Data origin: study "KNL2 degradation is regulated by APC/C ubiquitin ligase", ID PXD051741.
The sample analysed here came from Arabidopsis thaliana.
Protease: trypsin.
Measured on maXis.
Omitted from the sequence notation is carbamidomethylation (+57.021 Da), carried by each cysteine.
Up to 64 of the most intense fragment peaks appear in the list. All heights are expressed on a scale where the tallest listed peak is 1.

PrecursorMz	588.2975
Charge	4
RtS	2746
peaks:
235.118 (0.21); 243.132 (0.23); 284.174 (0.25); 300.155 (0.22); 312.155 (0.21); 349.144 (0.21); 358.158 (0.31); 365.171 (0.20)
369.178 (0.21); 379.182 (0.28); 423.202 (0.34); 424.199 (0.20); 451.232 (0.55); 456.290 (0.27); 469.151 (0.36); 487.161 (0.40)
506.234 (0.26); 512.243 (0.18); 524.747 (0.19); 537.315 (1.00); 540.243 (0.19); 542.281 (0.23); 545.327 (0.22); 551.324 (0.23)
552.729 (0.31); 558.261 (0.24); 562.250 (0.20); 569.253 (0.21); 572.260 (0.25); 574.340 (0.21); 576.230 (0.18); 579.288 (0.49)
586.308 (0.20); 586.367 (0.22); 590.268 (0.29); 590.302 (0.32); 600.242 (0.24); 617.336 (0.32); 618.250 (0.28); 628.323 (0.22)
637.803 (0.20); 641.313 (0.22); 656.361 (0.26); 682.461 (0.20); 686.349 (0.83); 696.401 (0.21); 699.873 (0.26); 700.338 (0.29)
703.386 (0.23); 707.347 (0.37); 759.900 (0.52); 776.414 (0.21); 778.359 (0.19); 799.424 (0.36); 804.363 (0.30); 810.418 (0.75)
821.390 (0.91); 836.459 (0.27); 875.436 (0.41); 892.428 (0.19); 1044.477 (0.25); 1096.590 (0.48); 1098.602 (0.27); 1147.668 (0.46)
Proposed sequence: ECQSLLTN(deam)GIHPTVISDSLHK, 85%
PTMs: deamidation on N8
Error: -1.1 ppm
Cleavages seen: 9 of 20
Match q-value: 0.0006
Order not shown by the fragments: E1-L5, N8-I10, P12-V14, D17-L19, H20-K21
Marked peaks: 284.174 is y2; 300.155 is y5(2+); 686.349 is y6; 799.424 is y7; 1096.590 is y10; 617.336 is y11(2+); 759.900 is y14(2+); 810.418 is y15(2+); 618.250 is b5; 487.161 is b4-18; 600.242 is b5-18